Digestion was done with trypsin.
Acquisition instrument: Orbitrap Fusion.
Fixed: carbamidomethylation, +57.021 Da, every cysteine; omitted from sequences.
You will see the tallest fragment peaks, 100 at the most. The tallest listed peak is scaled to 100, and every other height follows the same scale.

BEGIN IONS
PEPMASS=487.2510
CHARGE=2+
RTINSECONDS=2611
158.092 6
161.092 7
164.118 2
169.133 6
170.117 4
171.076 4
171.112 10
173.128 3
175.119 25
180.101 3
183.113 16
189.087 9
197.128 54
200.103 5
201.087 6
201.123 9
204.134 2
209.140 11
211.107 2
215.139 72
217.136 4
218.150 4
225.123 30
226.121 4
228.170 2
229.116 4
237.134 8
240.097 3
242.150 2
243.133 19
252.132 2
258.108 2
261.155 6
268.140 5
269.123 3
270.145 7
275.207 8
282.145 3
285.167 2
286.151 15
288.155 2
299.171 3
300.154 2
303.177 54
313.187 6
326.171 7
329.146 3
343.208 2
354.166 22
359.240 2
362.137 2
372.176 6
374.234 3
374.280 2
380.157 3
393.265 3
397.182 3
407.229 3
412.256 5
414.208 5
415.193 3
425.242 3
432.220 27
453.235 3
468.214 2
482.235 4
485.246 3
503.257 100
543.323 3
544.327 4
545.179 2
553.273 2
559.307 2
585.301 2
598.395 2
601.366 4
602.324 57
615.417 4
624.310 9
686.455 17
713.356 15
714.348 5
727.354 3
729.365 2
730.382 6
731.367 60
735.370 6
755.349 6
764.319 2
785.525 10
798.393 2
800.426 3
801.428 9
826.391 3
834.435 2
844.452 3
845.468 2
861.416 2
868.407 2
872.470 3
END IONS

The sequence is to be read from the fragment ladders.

Since the precursor at m/z 487.2510 has charge 2+, its neutral mass is 972.487 Da.

y series, read from the C-terminus, beginning at water plus a proton (19.018):
y1 175.119: +156.101 = R
y2 303.177: +128.058 = Q
y3 432.220: +129.043 = E
y4 503.257: +71.037 = A
y5 602.324: +99.067 = V
y6 731.367: +129.043 = E
y7 844.452: +113.085 = L/I
Between the last y ion and the whole peptide (MH+): 129.04 = E

b series | from N-terminus | start H+ (1.007):
b2 243.133: +242.126 = possibly E + L/I, or K + N
b3 372.176: +129.043 = E

Sequence matched: ELEVAEQR (theoretical mass 972.488 Da). These steps cannot tell L from I.

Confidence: secure, 99%
Explained peaks:
175.119	y1 +R
303.177	y2 +Q
432.220	y3 +E
503.257	y4 +A
252.132	y4(2+)
602.324	y5 +V
731.367	y6 +E
844.452	y7 +L
243.133	b2 +EL
372.176	b3 +E
158.092	y1-NH3
285.167	y2-H2O
286.151	y2-NH3
414.208	y3-H2O
415.193	y3-NH3
485.246	y4-H2O
585.301	y5-NH3
713.356	y6-H2O
225.123	b2-H2O
354.166	b3-H2O
453.235	b4-H2O
215.139	a2
201.087	int(AE)
201.123	int(EV-CO)
211.107	int(EV-H2O)
229.116	int(EV)
240.097	int(EQ-H2O)
258.108	int(EQ)
282.145	int(EVA-H2O)
300.154	int(EVA)
329.146	int(AEQ)
Apparently also in the isolation window: VAAGESLPAR/2 at m/z 485.77, with b2 171.112, b3 242.150, b4 299.171, y3 343.208, y5 543.323, y8 800.426